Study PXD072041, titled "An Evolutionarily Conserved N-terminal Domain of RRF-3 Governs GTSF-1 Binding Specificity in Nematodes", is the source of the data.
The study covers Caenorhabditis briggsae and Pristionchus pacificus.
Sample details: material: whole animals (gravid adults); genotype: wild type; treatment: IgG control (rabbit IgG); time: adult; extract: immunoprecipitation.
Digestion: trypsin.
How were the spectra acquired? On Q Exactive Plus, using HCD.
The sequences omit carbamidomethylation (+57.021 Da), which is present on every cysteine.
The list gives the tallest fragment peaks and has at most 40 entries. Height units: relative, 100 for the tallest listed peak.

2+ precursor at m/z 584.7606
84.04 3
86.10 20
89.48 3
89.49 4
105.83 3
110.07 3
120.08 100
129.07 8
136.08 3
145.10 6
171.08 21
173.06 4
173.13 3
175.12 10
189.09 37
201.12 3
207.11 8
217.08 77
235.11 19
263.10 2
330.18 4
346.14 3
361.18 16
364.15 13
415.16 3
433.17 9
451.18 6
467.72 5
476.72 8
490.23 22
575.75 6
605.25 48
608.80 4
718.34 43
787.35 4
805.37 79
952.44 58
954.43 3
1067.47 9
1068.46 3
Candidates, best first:
1. TDFSLDEGER 0.99
Formula: C48H73N13O21; Calculated monoisotopic mass: 1167.5044 Da; Mass error: +1.9 ppm; Matched intensity: 90%; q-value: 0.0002; Order not fixed by the main ion series: G8-E9
Peaks accounted for:
- 120.08: Imm-F
- 805.37: y7
- 217.08: b2
- 952.44: y8
- 605.25: y5
- 718.34: y6
- 189.09: a2
- 490.23: y4
- 86.10: Imm-L/I
- 235.11: FS internal
- 361.18: y3
- 364.15: b3
- 175.12: y1
- 433.17: b4-H2O
- 1067.47: y9
- 476.72: y8++
- 207.11: FS-CO internal
- 575.75: parent-H2O++
- 451.18: b4
- 467.72: y8-H2O++
- 787.35: y7-H2O
- 173.13: SL-CO internal
- 201.12: SL internal
- 346.14: b3-H2O
- 84.04: Imm-E-H2O
- 263.10: DF internal